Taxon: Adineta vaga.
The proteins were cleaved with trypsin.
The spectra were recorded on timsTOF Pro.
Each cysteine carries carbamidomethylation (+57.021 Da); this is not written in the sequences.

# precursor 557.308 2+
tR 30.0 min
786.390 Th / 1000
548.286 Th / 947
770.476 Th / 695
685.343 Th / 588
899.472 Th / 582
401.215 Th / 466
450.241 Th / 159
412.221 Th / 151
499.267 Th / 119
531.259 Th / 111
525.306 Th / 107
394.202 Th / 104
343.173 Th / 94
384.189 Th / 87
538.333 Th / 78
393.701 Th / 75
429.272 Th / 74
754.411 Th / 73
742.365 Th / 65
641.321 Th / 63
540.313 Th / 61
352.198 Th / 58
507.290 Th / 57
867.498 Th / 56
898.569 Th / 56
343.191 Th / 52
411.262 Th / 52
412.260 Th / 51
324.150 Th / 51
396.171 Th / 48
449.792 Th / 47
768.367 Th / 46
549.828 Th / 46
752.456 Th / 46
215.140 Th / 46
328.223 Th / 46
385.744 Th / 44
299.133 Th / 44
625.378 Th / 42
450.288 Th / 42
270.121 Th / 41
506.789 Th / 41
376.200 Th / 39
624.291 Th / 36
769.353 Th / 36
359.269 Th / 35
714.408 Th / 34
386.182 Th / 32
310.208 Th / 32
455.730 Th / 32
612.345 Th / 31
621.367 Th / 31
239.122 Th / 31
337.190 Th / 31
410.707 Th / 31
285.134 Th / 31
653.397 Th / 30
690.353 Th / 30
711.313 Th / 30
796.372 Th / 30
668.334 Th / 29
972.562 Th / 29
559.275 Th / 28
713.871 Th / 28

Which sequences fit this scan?
TLITHFPER [99%]

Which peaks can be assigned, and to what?
786.390: y6+
548.286: y4+
685.343: y5+
899.472: y7+
401.215: y3+
450.241: y7++
499.267: int. ITHF
531.259: y4-NH3+
343.173: y5++
384.189: y3-NH3+
393.701: y6++
429.272: b4+
352.198: int. ITH
411.262: b4-H2O+
215.140: b2+
328.223: b3+
506.789: y8++
386.182: int. THF
285.134: int. HF
Probable co-eluting peptide: DVKPSNILVK/2 at m/z 556.84, with y3+ 359.269, b7+ 754.411, y7+ 770.476, b8+ 867.498, y8+ 898.569